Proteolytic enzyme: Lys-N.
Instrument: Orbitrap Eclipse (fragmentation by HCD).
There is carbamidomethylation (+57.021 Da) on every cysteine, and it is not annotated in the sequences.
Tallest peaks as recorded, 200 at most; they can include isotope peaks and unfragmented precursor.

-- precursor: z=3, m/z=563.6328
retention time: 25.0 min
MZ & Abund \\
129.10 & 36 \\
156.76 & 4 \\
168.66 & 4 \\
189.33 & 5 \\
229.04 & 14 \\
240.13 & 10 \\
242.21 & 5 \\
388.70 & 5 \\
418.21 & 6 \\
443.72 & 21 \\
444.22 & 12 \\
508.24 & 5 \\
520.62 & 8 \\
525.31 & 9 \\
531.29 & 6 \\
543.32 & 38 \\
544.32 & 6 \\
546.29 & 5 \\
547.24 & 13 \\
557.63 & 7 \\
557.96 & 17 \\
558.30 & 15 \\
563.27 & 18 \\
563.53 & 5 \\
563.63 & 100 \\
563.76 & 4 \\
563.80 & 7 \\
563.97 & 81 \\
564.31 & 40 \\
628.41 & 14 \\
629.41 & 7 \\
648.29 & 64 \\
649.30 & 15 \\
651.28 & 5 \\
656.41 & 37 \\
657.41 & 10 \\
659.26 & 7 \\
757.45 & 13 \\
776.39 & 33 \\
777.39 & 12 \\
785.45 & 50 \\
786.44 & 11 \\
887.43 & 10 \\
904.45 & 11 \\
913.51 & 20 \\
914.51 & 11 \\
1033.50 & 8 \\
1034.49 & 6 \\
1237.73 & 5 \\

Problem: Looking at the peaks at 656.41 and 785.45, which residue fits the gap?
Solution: The residue matching the gap of 129.04 is glutamate (E), residue mass 129.04.

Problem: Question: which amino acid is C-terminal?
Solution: Residue: glutamate (E).

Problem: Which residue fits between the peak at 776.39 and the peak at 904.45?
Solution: The separation is 128.06, consistent with glutamine (Q) at residue mass 128.06.

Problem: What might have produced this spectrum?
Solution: RVISSIEQKTERNE (prob. 99%)

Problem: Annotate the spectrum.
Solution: 418.21 (y3), 547.24 (y4), 648.29 (y5), 776.39 (y6), 388.70 (y6²⁺), 904.45 (y7), 543.32 (b5), 656.41 (b6), 785.45 (b7), 913.51 (b8), 887.43 (y7-NH3), 443.72 (y7-H2O²⁺), 444.22 (y7-NH3²⁺), 525.31 (b5-H2O), 628.41 (a6), 757.45 (a7), 557.63 (p-H2O³⁺), 557.96 (p-NH3³⁺), 563.63 (p³⁺), 544.32 (b5 13C), 558.30 (p-NH3³⁺ 13C), 563.97 (p³⁺ 13C), 649.30 (y5 13C), 657.41 (b6 13C), 777.39 (y6 13C), 914.51 (b8 13C)

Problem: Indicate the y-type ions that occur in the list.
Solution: y3, y4, y5, y6 and y7.

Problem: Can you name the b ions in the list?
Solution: b5, b6, b7 and b8.